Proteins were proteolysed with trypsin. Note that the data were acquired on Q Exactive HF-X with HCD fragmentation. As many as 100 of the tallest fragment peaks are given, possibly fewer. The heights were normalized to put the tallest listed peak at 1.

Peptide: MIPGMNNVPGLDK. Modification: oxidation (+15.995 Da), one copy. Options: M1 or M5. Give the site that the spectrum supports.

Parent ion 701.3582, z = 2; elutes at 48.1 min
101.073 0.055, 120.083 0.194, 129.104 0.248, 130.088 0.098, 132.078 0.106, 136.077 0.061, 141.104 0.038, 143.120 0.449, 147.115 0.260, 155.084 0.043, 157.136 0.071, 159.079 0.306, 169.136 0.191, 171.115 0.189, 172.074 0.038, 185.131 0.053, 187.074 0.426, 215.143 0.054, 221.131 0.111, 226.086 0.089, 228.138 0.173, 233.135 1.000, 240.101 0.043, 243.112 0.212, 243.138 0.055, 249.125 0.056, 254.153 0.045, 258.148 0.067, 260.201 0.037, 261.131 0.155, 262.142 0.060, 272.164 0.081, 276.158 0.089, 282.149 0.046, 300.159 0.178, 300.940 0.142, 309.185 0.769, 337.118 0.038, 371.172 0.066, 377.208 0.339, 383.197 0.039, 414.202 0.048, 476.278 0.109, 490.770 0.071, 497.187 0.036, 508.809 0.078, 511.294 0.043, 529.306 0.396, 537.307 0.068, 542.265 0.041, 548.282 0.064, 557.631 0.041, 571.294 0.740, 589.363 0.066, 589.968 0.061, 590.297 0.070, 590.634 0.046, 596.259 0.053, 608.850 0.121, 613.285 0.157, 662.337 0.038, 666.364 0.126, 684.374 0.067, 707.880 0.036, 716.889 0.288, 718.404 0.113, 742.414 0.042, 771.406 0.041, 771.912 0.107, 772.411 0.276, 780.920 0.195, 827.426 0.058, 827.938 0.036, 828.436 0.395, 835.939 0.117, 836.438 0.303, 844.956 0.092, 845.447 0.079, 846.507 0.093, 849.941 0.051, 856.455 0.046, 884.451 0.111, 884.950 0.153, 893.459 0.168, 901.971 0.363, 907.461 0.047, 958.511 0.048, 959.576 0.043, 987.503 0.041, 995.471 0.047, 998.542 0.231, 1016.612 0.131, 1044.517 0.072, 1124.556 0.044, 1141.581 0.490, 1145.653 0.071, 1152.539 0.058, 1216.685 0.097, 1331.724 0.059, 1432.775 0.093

The peptide is M(+15.99)IPGMNNVPGLDK, with the modification on M1. When tested against b2 at 261.131, y11^2 at 571.294 and y11 at 1141.581, the placement at M1 holds and the placement at M5 does not.

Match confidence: 99%
Explained peaks:
* 147.115 = y1 +K
* 262.142 = y2 +D
* 529.306 = y5 +PGL
* 742.414 = y7 +NV
* 856.455 = y8 +N
* 987.503 = y9 +M
* 1044.517 = y10 +G
* 1141.581 = y11 +P
* 571.294 = y11^2
* 261.131 = b2 +M(+15.99)I
* 129.104 = y1-18
* 130.088 = y1-17
* 511.294 = y5-18
* 1124.556 = y11-17
* 233.135 = a2
* 254.153 = int VPG
* 383.197 = int PGLD
* 613.285 = int PGMNNV
Apparently also in the isolation window: DAINQQTDAEGLKELVTEK/3 at m/z 701.37, with b2 187.074, y2 276.158, b3 300.159, y3 377.208, b4 414.202, y4 476.278, b5 542.265, y5 589.363, y6 718.404, y7 846.507, y9 1016.612, y10 1145.653, y11 1216.685, y12 1331.724, y13 1432.775